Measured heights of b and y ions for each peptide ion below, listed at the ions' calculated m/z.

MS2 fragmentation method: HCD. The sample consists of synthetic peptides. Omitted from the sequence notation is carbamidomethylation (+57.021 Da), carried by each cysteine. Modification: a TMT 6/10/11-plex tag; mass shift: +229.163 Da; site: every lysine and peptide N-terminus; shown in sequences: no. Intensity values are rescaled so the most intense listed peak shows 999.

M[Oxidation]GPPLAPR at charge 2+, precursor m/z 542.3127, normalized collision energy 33
175.119 818 y1
272.172 605 y2
325.703 61 y6++
343.209 272 y3
377.206 636 b1
434.227 333 b2
456.293 30 y4
531.280 91 b3
553.346 121 y5
650.398 424 y6
707.420 999 y7
741.417 333 b5
812.454 696 b6

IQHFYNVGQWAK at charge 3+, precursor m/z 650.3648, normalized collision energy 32
304.690 290 b3++
317.200 20 y3++
343.254 30 b1
376.276 380 y1
378.224 340 b4++
447.313 549 y2
459.755 230 b5++
471.313 140 b2
516.777 999 b6++
566.311 300 b7++
594.822 250 b8++
608.372 390 b3
633.392 529 y3
658.851 160 b9++
751.891 30 b10++
755.440 150 b4
761.451 130 y4
787.409 20 b11++
818.472 629 y5
917.541 110 y6
918.503 90 b5
1031.583 100 y7
1032.546 140 b6
1131.615 40 b7
1188.636 60 b8
1194.647 30 y8
1316.695 20 b9

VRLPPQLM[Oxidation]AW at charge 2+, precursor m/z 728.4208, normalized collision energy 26
205.097 100 y1
276.134 150 y2
329.239 50 b1
423.170 70 y3
460.798 80 b6++
485.340 80 b2
517.340 190 b7++
536.254 40 y4
590.857 889 b8++
598.424 260 b3
626.376 999 b9++
695.477 40 b4
761.365 70 y6
858.418 300 y7
920.588 170 b6
971.502 50 y8
1033.672 230 b7
1127.603 80 y9
1180.707 130 b8
1251.745 40 b9

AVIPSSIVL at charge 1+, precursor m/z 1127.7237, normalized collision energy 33
301.207 190 b1
400.276 779 b2
513.360 999 b3
610.413 10 b4
615.371 70 y6
697.445 50 b5
728.455 20 y7
784.477 130 b6
897.561 110 b7
996.629 90 b8

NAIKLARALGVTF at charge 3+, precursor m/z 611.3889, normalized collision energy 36
166.086 690 y1
267.134 999 y2
344.213 234 b1
415.250 148 b2
443.300 259 b4++
499.842 185 b5++
528.334 160 b3
535.360 210 b6++
613.411 123 b7++
648.929 74 b8++
652.916 86 y10++
705.471 173 b9++
709.458 123 y11++
733.982 752 b10++
744.977 222 y12++
763.446 49 y7
783.516 543 b11++
834.040 210 b12++
947.567 62 y9
1304.825 37 y10

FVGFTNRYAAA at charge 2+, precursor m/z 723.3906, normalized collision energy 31
161.092 30 y2
377.239 999 b1
476.307 549 b2
526.298 150 b7++
533.328 150 b3
551.294 60 y5
643.348 360 b9++
680.397 340 b4
766.384 80 y7
781.445 110 b5
895.488 40 b6
913.453 90 y8
970.474 460 y9
1069.542 400 y10

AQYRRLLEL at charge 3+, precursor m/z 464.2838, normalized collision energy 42
132.102 999 y1
261.145 143 y2
301.207 856 b1
374.229 250 y3
374.719 392 b4++
429.266 785 b2
452.769 143 b5++
509.311 71 b6++
545.822 71 y8++
592.329 214 b3
643.414 71 y5
748.430 107 b4

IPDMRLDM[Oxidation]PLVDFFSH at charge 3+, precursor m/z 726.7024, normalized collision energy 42
156.077 999 y1
243.109 430 y2
343.254 490 b1
390.177 60 y3
421.741 40 b5++
478.283 10 b6++
535.797 320 b7++
537.246 30 y4
555.334 420 b3
609.315 120 b8++
652.273 20 y5
686.374 20 b4
714.383 30 b10++
751.341 10 y6
763.917 10 b11++
821.431 110 b12++
1070.587 20 b7

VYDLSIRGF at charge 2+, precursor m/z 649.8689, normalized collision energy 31
329.239 250 b1
538.819 375 b7++
607.329 999 b3
692.409 874 y6
720.413 125 b4
807.436 375 y7
970.499 375 y8

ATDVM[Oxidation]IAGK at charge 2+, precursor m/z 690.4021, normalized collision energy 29
301.207 210 b1
376.276 100 y1
402.255 50 b2
433.297 330 y2
504.334 370 y3
517.282 999 b3
616.350 200 b4
617.418 200 y4
763.386 140 b5
764.454 180 y5
863.522 430 y6
876.470 200 b6
947.507 210 b7
978.549 40 y7
1079.597 180 y8